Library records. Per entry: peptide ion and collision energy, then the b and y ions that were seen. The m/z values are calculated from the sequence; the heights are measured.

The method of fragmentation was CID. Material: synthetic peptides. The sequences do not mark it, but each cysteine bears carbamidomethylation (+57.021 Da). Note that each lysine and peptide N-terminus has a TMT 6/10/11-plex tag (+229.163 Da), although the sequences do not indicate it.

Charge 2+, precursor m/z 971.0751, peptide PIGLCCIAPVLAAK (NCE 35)
376.276 [0.28] y1
440.307 [0.22] b2
447.313 [0.25] y2
497.328 [0.28] b3
518.350 [0.26] y3
586.357 [0.02] y9++
610.413 [0.25] b4
631.434 [0.24] y4
722.914 [0.03] y11++
730.502 [0.04] y5
770.443 [0.22] b5
827.555 [0.99] y6
898.592 [0.61] y7
930.474 [0.39] b6
1011.676 [0.15] y8
1043.558 [0.56] b7
1114.595 [1.00] b8
1171.707 [0.24] y9
1211.648 [0.03] b9
1310.716 [0.18] b10
1331.738 [0.31] y10
1423.800 [0.18] b11
1444.822 [0.08] y11
1494.837 [0.14] b12
1501.843 [0.29] y12
1565.875 [0.13] b13
1614.927 [0.04] y13

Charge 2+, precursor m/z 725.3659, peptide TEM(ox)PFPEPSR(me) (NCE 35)
300.161 [0.04] y5++
331.218 [0.14] b1
373.219 [1.00] y3
373.695 [0.31] y6++
460.260 [0.76] b2
495.739 [0.02] y8++
502.262 [0.04] y4
560.261 [0.03] y9++
599.315 [0.27] y5
607.296 [0.37] b3
704.349 [0.57] b4
746.383 [0.04] y6
843.436 [0.49] y7
851.417 [0.30] b5
948.470 [0.02] b6
990.471 [0.34] y8
1077.512 [0.90] b7
1119.514 [0.11] y9
1174.565 [0.05] b8
1261.597 [0.18] b9

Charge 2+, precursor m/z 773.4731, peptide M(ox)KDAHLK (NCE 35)
376.276 [0.18] y1
377.206 [0.03] b1
489.360 [1.00] y2
585.839 [0.03] b6++
626.419 [0.05] y3
812.483 [0.01] y5
920.528 [0.11] b4
1057.586 [0.95] b5
1169.741 [0.01] y6
1170.671 [0.12] b6